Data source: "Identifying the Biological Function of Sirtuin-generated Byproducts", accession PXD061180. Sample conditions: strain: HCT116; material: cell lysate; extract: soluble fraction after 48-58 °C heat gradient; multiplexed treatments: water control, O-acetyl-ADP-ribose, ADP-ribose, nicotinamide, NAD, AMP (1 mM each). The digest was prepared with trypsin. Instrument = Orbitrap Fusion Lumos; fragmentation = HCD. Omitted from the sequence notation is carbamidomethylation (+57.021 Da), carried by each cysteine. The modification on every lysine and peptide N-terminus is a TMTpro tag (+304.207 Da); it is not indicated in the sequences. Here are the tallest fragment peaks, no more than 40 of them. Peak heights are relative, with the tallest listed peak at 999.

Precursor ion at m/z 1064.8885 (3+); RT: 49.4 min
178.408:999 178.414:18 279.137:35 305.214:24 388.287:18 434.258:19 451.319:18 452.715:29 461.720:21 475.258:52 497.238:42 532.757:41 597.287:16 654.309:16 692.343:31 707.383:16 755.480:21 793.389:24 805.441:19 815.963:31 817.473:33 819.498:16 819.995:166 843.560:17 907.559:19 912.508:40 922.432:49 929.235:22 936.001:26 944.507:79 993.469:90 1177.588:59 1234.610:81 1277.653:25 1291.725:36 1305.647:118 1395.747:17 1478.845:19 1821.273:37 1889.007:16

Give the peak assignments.
279.137 y(2), 475.258 y(4), 907.559 y(5), 1291.725 y(9), 944.507 y(15)(2+), 434.258 b(1), 692.343 b(3), 793.389 b(4), 922.432 b(5), 993.469 b(6), 1177.588 b(8), 1234.610 b(9), 1305.647 b(10), 843.560 y(5)-64, 912.508 y(15)-64(2+), 936.001 y(15)-17(2+), 1277.653 a(10), 597.287 internal-PPTATE, 305.214 intact tag

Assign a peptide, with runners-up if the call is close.
EEETEAAIGAPPTATEGPETKPVLM(+15.99)
Confidence in the match: firm, 99%

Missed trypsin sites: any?
None present.

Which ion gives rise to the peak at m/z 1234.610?
The ion observed at m/z 1234.610 is b(9). It represents the first 9 residues (EEETEAAIG), charge 1+.

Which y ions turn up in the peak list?
y2, y4, y5, y9 and y15.